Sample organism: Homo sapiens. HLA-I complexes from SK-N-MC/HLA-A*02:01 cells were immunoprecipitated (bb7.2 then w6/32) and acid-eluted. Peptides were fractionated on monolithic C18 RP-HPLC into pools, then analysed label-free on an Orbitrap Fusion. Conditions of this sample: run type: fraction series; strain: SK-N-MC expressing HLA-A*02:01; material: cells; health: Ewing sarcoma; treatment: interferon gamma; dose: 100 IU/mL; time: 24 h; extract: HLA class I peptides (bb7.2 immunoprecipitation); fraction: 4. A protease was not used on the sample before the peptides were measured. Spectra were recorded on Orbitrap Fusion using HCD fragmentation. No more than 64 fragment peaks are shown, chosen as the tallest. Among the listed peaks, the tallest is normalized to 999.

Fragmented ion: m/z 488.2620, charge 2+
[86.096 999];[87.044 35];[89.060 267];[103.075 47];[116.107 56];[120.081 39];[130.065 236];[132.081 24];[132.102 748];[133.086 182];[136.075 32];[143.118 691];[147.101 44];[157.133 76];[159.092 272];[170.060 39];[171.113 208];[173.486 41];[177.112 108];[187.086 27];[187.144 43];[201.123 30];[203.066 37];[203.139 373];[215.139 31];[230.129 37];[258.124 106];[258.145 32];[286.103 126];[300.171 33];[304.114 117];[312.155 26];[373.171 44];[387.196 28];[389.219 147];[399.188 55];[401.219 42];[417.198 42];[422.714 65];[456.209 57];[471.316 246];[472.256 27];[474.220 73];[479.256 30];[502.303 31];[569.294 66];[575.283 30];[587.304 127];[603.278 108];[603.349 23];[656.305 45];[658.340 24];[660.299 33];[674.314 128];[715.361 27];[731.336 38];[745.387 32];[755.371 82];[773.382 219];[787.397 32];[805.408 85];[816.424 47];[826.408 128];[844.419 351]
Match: GISDTLWAI
Match confidence: 99%
Modifications: none; Elemental formula: C45H70N10O14; Calculated monoisotopic mass: 974.5073 Da; Explained intensity: 73%; Cleavages seen: 7 of 8; Protein match: DNA (cytosine-5)-methyltransferase 1 (DNMT1, P26358); Position in protein: 1159-1167; Neutral mass: 974.509 Da; Order taken from the database: G1-I2
Peaks accounted for:
* 132.102 = y1 +I
* 203.139 = y2 +A
* 389.219 = y3 +W
* 502.303 = y4 +L
* 603.349 = y5 +T
* 805.408 = y7 +SD
* 171.113 = b2 +GI
* 258.145 = b3 +S
* 373.171 = b4 +D
* 474.220 = b5 +T
* 587.304 = b6 +L
* 773.382 = b7 +W
* 844.419 = b8 +A
* 787.397 = y7-H2O
* 456.209 = b5-H2O
* 569.294 = b6-H2O
* 755.371 = b7-H2O
* 826.408 = b8-H2O
* 143.118 = a2
* 745.387 = a7
* 816.424 = a8
* 479.256 = parent-H2O²⁺
* 187.144 = int(TL-CO)
* 201.123 = int(IS)
* 203.066 = int(SD)
* 215.139 = int(TL)
* 230.129 = int(WA-CO)
* 258.124 = int(WA)
* 286.103 = int(SDT-H2O)
* 300.171 = int(LW)
* 304.114 = int(SDT)
* 401.219 = int(TLW)
* 417.198 = int(ISDT)
* 472.256 = int(TLWA)
* 86.096 = imm. L/I
* 159.092 = imm. W